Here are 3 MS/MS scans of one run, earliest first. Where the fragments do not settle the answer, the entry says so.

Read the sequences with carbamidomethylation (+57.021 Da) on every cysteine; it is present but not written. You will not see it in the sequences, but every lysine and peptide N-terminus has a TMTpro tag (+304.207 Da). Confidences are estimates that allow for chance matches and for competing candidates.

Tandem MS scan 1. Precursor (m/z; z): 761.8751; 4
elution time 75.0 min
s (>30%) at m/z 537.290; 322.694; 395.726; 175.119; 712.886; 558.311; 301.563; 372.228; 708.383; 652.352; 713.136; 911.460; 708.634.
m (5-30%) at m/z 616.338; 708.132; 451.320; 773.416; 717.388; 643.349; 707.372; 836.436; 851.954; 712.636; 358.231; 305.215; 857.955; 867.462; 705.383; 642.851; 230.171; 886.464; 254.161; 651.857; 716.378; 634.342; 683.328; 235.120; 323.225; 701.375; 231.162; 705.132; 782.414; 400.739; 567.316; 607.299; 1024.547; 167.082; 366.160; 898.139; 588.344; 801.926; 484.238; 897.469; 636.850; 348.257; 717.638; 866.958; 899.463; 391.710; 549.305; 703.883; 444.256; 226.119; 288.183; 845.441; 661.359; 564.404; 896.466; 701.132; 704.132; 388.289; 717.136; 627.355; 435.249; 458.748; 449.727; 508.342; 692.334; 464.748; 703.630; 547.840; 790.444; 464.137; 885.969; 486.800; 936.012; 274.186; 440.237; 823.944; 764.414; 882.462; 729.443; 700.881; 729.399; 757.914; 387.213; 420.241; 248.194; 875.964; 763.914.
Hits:
1) RNS(ph)VGSLDSTIEGSVISS(ph)PRPHQR isolated at M+1	0.75
Interpreted peaks: 175.119 y1+, 440.237 y3+, 537.290 y4+, 790.444 y6+, 395.726 y6++, 231.162 b1++, 288.183 b2++, 449.727 b5++, 607.299 b8++, 773.416 y6-NH3+, 387.213 y6-NH3++, 651.857 y12-H3PO4++, 716.378 y13-H3PO4++, 866.958 y16-H3PO4++, 322.694 b3-H3PO4++, 372.228 b4-H3PO4++, 400.739 b5-H3PO4++, 444.256 b6-H3PO4++, 484.238 b6-H2O++, 558.311 b8-H3PO4++, 652.352 b10-H3PO4++, 692.334 b10-H2O++, 801.926 b13-H3PO4++, 845.441 b14-H3PO4++, 305.215 tag ion, 867.462 y16-H3PO4++ iso1

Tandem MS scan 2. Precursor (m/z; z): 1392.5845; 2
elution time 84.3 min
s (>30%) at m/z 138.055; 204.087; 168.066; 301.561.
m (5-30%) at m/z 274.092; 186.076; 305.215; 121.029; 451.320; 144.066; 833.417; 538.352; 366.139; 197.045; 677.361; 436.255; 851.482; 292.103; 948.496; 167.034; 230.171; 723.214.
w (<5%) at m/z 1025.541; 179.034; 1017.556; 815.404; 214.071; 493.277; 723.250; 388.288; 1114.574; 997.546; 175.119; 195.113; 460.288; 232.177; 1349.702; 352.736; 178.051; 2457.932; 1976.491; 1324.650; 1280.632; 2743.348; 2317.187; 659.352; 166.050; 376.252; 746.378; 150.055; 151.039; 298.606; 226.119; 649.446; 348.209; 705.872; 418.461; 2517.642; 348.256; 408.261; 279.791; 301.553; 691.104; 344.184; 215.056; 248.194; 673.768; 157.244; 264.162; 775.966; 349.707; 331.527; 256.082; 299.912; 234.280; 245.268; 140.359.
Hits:
1) MGPSSS(ph)PIPS(ph)PS(ph)PS(ph)PTDSK	0.60
2) MGPSS(ph)SPIPS(ph)PS(ph)PS(ph)PTDSK	0.20
The peaks do not settle the modification site.
Interpreted peaks for the first candidate: 451.320 y1+, 538.352 y2+, 851.482 y5+, 436.255 b1+, 493.277 b2+, 677.361 b4+, 1017.556 y7-H3PO4+, 659.352 b4-H2O+, 746.378 b5-H2O+, 833.417 b6-H3PO4+, 408.261 a1+, 305.215 tag ion

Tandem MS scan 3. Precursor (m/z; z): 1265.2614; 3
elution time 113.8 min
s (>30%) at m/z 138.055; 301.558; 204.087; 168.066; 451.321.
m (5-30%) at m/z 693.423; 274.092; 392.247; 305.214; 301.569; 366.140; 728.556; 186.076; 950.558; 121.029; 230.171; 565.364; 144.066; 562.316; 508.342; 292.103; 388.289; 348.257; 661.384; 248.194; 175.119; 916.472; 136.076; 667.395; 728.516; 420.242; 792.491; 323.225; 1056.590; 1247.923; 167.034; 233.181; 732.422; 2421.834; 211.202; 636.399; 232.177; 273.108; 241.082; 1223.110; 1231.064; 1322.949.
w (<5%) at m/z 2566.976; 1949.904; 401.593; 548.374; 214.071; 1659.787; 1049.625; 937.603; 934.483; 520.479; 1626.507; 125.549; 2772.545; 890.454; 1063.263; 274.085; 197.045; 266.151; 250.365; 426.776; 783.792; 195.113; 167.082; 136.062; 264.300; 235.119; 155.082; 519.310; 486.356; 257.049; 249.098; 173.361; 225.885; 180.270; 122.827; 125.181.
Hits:
1) STS(ph)VSGEIYTLEHNDGS(ph)QSDTAVGTVGAGGK isolated at M+1	0.10
2) STS(ph)VSGEIYTLEHNDGSQS(ph)DTAVGTVGAGGK isolated at M+1	0.10
3) STS(ph)VSGEIY(ph)TLEHNDGSQSDTAVGTVGAGGK isolated at M+1	0.10
4) STSVS(ph)GEIY(ph)TLEHNDGSQSDTAVGTVGAGGK isolated at M+1	0.05
The peaks do not settle the modification site.
Interpreted peaks for the first candidate: 451.321 y1+, 508.342 y2+, 565.364 y3+, 636.399 y4+, 693.423 y5+, 792.491 y6+, 950.558 y8+, 1049.625 y9+, 392.247 b1+, 562.316 b3-H3PO4+, 661.384 b4-H3PO4+, 934.483 b7-H3PO4+, 136.076 imm. Y, 305.214 tag ion

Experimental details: Material from Mus musculus was analysed. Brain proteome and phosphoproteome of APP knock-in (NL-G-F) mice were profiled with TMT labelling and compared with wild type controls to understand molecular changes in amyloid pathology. Sample conditions: material: brain. Enzyme: trypsin. MS instrument: Q Exactive HF | fragmentation: HCD.